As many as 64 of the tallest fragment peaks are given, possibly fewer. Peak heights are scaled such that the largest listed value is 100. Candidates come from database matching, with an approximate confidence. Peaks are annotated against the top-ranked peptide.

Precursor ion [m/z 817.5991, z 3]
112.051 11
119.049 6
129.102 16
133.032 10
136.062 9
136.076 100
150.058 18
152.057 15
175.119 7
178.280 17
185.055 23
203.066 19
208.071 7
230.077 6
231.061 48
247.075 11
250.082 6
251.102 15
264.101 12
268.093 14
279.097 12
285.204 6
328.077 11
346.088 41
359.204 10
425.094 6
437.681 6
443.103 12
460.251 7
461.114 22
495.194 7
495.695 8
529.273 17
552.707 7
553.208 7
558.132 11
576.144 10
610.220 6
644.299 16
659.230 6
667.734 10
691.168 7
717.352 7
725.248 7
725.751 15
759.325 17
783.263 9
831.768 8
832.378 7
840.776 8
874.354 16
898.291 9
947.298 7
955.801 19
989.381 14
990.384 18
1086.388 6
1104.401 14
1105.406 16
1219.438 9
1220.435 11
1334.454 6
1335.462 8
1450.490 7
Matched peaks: 136.076 [imm Y], 150.058 [y1], 247.075 [y2-NH3], 264.101 [y2], 285.204 [b2], 346.088 [int(DDD)], 437.681 [b7++], 461.114 [int(DDDD)], 495.194 [b8++], 529.273 [b4], 552.707 [b9++], 553.208 [b9++ isotope], 610.220 [b10++], 644.299 [b5], 667.734 [b11++], 725.248 [b12++], 759.325 [b6], 831.768 [b14-NH3++], 874.354 [b7], 989.381 [b8], 1086.388 [b9-H2O], 1104.401 [b9], 1105.406 [b9 isotope], 1219.438 [b10], 1220.435 [b10 isotope], 1334.454 [b11], 1335.462 [b11 isotope]
Match: KREDDDDDDDDDDDDDYDNM
Confidence: 0.99
Monoisotopic mass: 2449.7732 Da; Explained intensity: 49%; Bonds covered: 12 of 19; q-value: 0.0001; From protein: Transcription initiation factor TFIID subunit 9 (Taf9, Q8VI33); Position in protein: 245-264; Species: Mus musculus; Measured neutral mass: 2449.775 Da; Residues the ladder does not order: K1-R2, E3-D4, D13-D18
Likely also present: SKLPEYSQTAEEEEDQETPSR, 3+, precursor 818.37. Ions: 175.119 [y1], 359.204 [y3], 460.251 [y4], 717.352 [y6], 832.378 [y7]

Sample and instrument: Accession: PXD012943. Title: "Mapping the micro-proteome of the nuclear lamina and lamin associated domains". The sample was prepared from Mus musculus. Enzyme used for proteolysis: trypsin. Fragmentation by HCD; spectra measured on LTQ Orbitrap.